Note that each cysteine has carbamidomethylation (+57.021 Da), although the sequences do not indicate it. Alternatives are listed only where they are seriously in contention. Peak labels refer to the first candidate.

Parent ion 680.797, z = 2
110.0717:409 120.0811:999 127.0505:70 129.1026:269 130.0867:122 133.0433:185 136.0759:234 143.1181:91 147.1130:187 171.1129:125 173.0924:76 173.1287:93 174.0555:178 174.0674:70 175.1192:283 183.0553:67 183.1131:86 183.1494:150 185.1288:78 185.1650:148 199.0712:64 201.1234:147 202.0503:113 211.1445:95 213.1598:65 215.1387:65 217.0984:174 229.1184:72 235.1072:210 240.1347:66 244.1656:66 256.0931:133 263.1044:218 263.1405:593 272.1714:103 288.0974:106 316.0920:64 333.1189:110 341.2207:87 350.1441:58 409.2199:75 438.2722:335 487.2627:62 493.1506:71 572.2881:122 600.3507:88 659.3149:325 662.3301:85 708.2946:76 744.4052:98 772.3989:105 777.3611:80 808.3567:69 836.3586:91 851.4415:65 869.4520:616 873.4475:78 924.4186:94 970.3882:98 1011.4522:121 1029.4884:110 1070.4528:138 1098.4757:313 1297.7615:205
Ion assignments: immonium F at 120.0811, y2 at 263.1405, y9 at 1098.4757, b2 at 263.1044, a2 at 235.1072, y8 at 1011.4522, b8 at 970.3882, y7 at 924.4186, y5 at 662.3301, y6 at 777.3611
Call: FDSSFDRDQPF - 0.99
PTMs: none
Elemental formula: C61H81N15O21
Intensity explained: 28%
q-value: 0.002
Protein match: peptidylprolyl isomerase (LOC118277063, A0A9R0DFR9)
Residues: 60-70
Measured neutral mass: 1359.579 Da
Termini: one end was not made by the enzyme

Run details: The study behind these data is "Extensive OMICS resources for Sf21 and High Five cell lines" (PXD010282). The study covers Spodoptera frugiperda and Trichoplusia ni. Sample conditions: strain: Sf21; material: cells; extract: tryptic peptides, high pH reversed-phase prefractionated; method: MaxQuant Andromeda peak list, HCD FTMS. Digestion of the proteins employed trypsin. The peak lists were processed by MaxQuant, which moves fragments of known charge to their 1+ m/z.